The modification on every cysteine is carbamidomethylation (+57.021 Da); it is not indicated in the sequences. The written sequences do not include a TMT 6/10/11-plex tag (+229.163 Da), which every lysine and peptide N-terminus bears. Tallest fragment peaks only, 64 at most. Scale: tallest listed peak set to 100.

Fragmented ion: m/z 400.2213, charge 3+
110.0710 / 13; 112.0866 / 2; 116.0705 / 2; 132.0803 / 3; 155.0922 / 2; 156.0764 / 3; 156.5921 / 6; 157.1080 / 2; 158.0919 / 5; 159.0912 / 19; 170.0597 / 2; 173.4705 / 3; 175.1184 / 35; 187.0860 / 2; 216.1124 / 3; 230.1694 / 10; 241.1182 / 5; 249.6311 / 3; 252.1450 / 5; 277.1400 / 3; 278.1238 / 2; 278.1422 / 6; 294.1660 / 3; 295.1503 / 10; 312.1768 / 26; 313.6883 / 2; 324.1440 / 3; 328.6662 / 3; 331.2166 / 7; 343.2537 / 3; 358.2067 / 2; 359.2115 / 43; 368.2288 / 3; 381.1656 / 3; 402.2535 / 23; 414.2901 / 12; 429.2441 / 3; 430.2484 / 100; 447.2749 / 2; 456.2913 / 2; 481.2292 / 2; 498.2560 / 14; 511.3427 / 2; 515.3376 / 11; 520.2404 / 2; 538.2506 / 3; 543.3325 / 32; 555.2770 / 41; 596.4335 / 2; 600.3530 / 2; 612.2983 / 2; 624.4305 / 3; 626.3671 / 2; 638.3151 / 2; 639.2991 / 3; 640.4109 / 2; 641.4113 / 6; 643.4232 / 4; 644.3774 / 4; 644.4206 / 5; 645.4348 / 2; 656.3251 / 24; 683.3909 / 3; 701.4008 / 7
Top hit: EALTGWHR (99%)
Calculated monoisotopic mass: 1197.6457 Da | Mass error: -3.1 ppm | Intensity explained: 84% | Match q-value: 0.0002 | Source protein: J domain-containing protein (CTHT_0065710, G0SGB3) | Residues: 297-304 | Observed mass: 1197.642 Da | Order taken from the database: none
Fragment assignments: 110.0710 = Imm-H, 112.0866 = Imm-R-NH3, 156.5921 = y2++, 157.1080 = y1-H2O, 158.0919 = y1-NH3, 159.0912 = Imm-W, 175.1184 = y1, 230.1694 = cleaved tag, 241.1182 = y3-NH3++, 249.6311 = y3++, 278.1422 = y4++, 294.1660 = y2-H2O, 295.1503 = y2-NH3, 312.1768 = y2, 324.1440 = int WH, 328.6662 = y5++, 331.2166 = a1, 359.2115 = b1, 381.1656 = int GWH, 402.2535 = a2, 430.2484 = b2, 481.2292 = y3-NH3, 498.2560 = y3, 515.3376 = a3, 538.2506 = y4-NH3, 543.3325 = b3, 555.2770 = y4, 626.3671 = b4-H2O, 638.3151 = y5-H2O, 639.2991 = y5-NH3, 644.3774 = b4, 656.3251 = y5, 683.3909 = b5-H2O, 701.4008 = b5

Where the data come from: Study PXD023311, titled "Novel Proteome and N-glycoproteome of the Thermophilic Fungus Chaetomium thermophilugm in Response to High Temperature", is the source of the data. Sample species: Thermochaetoides thermophila. Recorded for this sample: strain: CGMCC 3.17990; material: mycelium; medium: CCM medium; time: 3 days growth; temperature: 30, 50 and 55 °C mixed in one TMT set; fraction: 10. The protein sample was treated with trypsin for digestion. Fragmentation: HCD; instrument: Q Exactive Plus.